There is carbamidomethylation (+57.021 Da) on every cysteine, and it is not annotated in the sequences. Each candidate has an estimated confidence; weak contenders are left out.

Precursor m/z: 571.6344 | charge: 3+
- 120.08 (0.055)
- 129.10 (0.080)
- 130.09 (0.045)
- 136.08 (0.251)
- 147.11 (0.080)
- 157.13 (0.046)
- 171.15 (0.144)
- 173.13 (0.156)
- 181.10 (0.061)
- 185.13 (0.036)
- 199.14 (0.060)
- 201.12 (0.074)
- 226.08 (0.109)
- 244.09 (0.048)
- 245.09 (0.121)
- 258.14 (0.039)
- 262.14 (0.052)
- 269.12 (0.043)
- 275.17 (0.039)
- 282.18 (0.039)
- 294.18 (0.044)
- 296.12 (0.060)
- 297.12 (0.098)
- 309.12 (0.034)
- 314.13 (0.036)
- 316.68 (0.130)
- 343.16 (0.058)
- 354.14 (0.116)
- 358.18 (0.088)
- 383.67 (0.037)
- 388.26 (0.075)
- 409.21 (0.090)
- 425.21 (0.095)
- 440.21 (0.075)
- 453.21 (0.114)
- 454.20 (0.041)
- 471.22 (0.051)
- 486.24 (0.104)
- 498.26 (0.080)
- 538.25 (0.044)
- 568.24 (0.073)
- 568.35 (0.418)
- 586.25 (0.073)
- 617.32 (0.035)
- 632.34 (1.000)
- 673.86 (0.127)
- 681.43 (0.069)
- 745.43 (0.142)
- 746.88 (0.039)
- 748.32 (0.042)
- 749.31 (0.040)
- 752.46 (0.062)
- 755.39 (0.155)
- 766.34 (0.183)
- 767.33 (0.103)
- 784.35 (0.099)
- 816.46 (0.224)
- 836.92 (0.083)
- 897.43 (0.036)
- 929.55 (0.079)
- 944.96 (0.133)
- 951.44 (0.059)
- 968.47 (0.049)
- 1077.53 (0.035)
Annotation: 147.11 y1, 275.17 y2, 388.26 y3, 632.34 y5, 316.68 y5 2+, 745.43 y6, 816.46 y7, 929.55 y8, 244.09 b2, 471.22 b5, 586.25 b6, 784.35 b8, 897.43 b9, 968.47 b10, 129.10 y1-H2O, 130.09 y1-NH3, 258.14 y2-NH3, 568.35 y5-CH4SO, 681.43 y6-CH4SO, 752.46 y7-CH4SO, 226.08 b2-H2O, 297.12 b3-H2O, 354.14 b4-H2O, 453.21 b5-H2O, 568.24 b6-H2O, 766.34 b8-H2O, 951.44 b10-NH3, 157.13 internal-LA-CO, 185.13 internal-LA, 245.09 internal-PM(ox), 282.18 internal-AIP, 296.12 internal-DPT-H2O, 314.13 internal-DPT, 343.16 internal-AGVD, 358.18 internal-IPM(ox), 486.24 internal-PM(ox)IQ
Suggested sequence: ENAGVDPTLAIPM(ox)IQK
Conf.: almost certain, 99%
Other candidates: none found
Chemical formula: C74H125N19O25S
Calculated mass: 1711.8815 Da
Bond coverage: 10 of 15
Source protein: G-patch domain and KOW motifs-containing protein (GPKOW, Q92917)
Residues: 120-135
Neutral mass: 1711.881 Da
Stretches of unproven order: E1-N2, A3-V5, P7-T8, P12-M13

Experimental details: Sample organism: Homo sapiens. Proteolysis was carried out with trypsin. Fragmented by HCD.